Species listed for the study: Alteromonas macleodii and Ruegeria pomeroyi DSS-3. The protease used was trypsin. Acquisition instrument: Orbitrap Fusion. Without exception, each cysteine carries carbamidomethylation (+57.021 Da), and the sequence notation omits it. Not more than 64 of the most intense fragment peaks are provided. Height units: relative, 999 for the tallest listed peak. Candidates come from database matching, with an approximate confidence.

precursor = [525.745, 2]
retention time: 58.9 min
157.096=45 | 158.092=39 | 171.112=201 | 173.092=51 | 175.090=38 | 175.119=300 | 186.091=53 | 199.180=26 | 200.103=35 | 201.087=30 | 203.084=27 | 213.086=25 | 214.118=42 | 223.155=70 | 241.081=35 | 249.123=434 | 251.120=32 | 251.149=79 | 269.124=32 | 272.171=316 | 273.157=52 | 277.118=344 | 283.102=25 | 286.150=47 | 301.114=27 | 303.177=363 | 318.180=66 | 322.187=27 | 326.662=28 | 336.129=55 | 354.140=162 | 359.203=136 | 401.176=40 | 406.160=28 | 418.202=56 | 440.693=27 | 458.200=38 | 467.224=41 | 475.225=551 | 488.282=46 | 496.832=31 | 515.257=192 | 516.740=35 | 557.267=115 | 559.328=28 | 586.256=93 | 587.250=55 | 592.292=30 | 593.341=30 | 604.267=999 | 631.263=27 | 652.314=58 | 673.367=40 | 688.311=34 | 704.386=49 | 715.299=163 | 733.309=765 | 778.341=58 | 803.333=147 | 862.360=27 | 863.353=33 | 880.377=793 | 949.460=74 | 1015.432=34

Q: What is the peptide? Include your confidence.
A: GIFEEGNER
Confidence: very strong

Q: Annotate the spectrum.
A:
158.092 → y1-NH3+
171.112 → b2+
175.119 → y1+
249.123 → int(FE-CO)
277.118 → int(FE)
283.102 → int(EGN-H2O)
286.150 → y2-H2O+
301.114 → int(EGN)
318.180 → b3+
401.176 → y3-NH3+
406.160 → int(FEE)
418.202 → y3+
440.693 → y7++
458.200 → y4-NH3+
475.225 → y4+
516.740 → parent-H2O++
586.256 → y5-H2O+
604.267 → y5+
715.299 → y6-H2O+
733.309 → y6+
862.360 → y7-H2O+
863.353 → y7-NH3+
880.377 → y7+
Probably mixed in: SEHILGTALHPDQR [z=3] - y2+ 303.177, b3+ 354.140, b4+ 467.224, y4+ 515.257, y5+ 652.314